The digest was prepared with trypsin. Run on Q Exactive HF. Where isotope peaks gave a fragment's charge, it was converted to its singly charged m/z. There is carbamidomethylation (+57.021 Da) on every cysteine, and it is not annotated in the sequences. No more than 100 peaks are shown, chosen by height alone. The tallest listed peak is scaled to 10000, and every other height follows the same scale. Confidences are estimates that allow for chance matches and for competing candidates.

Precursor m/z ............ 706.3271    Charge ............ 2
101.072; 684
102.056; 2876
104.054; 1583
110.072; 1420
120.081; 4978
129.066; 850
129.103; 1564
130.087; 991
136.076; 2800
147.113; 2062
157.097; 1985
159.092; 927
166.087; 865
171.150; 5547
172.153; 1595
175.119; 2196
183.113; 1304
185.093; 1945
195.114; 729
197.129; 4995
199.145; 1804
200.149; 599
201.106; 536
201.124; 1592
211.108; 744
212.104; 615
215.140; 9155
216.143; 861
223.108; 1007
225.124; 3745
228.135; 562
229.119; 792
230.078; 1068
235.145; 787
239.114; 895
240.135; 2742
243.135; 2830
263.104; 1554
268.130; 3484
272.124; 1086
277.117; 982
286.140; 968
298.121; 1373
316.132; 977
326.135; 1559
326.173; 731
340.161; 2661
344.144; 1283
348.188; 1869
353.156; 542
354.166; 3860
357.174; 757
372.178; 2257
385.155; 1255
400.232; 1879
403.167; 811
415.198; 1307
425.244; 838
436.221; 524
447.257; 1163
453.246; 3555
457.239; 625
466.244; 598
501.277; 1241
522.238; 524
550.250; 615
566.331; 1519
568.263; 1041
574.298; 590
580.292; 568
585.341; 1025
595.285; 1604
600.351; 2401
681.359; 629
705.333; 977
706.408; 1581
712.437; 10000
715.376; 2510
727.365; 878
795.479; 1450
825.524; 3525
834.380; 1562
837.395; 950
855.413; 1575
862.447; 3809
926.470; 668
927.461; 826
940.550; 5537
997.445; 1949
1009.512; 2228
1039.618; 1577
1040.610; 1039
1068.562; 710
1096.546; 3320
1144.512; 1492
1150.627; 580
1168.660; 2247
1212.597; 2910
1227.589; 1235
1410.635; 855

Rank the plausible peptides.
{"SPMSFFDVTPAGR": "90%"}

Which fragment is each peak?
- 104.054: imm. M
- 120.081: imm. F
- 157.097: a2
- 175.119: y1
- 185.093: b2
- 298.121: b3-H2O
- 316.132: b3
- 385.155: b4-H2O
- 400.232: y4
- 403.167: b4
- 501.277: y5
- 600.351: y6
- 715.376: y7
- 862.447: y8
- 1009.512: y9
- 1096.546: y10
- 1227.589: y11

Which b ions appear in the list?
b2, b3 and b4.